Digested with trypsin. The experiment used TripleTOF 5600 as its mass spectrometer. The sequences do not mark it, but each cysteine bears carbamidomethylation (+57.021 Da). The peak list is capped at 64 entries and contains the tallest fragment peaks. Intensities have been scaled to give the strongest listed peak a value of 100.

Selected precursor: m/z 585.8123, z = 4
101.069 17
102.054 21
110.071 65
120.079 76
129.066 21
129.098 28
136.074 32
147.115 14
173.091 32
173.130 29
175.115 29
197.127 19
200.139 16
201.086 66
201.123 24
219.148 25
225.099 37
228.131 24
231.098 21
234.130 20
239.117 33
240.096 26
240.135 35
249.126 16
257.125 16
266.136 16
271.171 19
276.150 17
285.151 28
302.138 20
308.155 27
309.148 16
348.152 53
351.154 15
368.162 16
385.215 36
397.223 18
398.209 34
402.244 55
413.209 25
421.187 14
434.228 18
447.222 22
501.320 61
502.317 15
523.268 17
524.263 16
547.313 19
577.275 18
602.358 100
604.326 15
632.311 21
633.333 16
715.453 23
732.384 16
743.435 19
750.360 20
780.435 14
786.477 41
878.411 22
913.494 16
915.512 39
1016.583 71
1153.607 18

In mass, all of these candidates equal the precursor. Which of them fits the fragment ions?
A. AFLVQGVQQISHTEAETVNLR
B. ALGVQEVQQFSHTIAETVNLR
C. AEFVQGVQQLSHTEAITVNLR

Answer: C (AEFVQGVQQLSHTEAITVNLR). Number of matched b and y ions: 3 for A, 6 for B and 12 for C.

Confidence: 99%
Explained peaks:
- y_1, 175.115
- y_3, 402.244
- y_4, 501.320
- y_5, 602.358
- y_6, 715.453
- y_7, 786.477
- y_8, 915.512
- y_9, 1016.583
- y_10, 1153.607
- y_10+++, 385.215
- b_2, 201.086
- b_3, 348.152
- b_4, 447.222
- b_6, 632.311
- y_2-NH3, 271.171
- y_13-H2O++, 732.384
- a_2, 173.091
- int(LS-CO), 173.130
- int(VQ-CO), 200.139
- int(LS), 201.123
- int(SH), 225.099
- int(VQ), 228.131
- int(TE), 231.098
- int(QQ), 257.125
- int(QGVQ), 413.209
- immonium Q, 101.069
- immonium E, 102.054
- immonium H, 110.071
- immonium F, 120.079